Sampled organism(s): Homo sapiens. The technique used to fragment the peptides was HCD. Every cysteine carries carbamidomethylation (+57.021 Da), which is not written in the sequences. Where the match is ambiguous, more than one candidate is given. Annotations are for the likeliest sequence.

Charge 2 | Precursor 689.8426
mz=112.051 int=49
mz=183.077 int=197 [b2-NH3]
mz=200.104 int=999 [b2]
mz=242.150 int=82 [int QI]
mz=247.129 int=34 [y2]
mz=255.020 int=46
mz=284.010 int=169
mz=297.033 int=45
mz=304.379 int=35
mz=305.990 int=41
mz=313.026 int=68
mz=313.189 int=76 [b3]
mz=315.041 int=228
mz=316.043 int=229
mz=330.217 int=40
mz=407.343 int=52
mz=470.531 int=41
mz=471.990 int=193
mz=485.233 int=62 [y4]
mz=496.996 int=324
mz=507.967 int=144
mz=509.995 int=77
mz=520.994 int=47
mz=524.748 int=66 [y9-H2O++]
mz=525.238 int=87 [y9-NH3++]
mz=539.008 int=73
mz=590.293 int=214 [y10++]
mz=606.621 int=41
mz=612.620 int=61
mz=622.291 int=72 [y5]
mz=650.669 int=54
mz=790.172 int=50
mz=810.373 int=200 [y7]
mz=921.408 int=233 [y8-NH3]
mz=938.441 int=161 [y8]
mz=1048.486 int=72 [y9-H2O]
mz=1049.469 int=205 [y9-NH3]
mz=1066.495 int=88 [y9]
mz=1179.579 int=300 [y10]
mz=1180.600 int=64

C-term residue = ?
Residue: aspartate (D).

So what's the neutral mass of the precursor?
It is 1377.671 Da, since (m/z − 1.00728) × 2 gives that value.

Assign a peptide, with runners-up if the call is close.
AQIQQSTHTHLD
Assignment confidence: 0.99

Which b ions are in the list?
b2 and b3.

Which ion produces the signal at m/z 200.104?
m/z 200.104 is due to b2, that is, the first 2 residues (AQ), charge 1+.